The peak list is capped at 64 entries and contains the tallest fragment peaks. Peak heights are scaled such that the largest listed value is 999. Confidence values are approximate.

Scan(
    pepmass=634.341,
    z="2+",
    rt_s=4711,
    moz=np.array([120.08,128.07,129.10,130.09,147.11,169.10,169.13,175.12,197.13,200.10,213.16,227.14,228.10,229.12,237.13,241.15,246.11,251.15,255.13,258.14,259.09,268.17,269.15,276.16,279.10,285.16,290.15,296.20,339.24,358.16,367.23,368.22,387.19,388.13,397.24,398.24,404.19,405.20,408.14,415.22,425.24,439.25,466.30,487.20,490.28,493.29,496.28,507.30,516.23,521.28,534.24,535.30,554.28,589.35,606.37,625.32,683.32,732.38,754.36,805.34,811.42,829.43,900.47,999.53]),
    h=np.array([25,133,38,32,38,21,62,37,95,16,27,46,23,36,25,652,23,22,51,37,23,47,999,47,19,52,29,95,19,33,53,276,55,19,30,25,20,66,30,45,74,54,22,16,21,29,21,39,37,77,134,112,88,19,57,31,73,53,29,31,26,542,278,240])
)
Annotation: 147.11 y1; 276.16 y2; 405.20 y3; 534.24 y4; 732.38 y6; 829.43 y7; 415.22 y7^2; 900.47 y8; 999.53 y9; 269.15 b2; 368.22 b3; 439.25 b4; 129.10 y1-H2O; 130.09 y1-NH3; 258.14 y2-H2O; 387.19 y3-H2O; 516.23 y4-H2O; 811.42 y7-H2O; 241.15 a2; 169.10 internal-AP; 169.13 internal-PV-CO; 197.13 internal-PV; 229.12 internal-EV; 259.09 internal-EE; 268.17 internal-VAP; 296.20 internal-PVV; 358.16 internal-VEE; 367.23 internal-VAPV; 388.13 internal-EEE; 425.24 internal-PVVE; 487.20 internal-VEEE; 554.28 internal-PVVEE; 683.32 internal-PVVEEE
Likeliest peptide: [+26.0157]-LEVAPVVEEEK (confidence 85%); or something unlisted (confidence 15%)
Mods: an acetaldehyde adduct on the N-terminus
Calculated mass: 1266.6707 Da
Bond coverage: 8 of 10
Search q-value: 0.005
Protein match: Biotin carboxyl carrier protein of acetyl-CoA carboxylase (AXG93_3932s1090, A0A176VKB0)
Location: 72-82
Taxon: Marchantia polymorpha

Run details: Biological source: Marchantia polymorpha. Digest: trypsin. Acquired on Orbitrap Exploris 480 with HCD.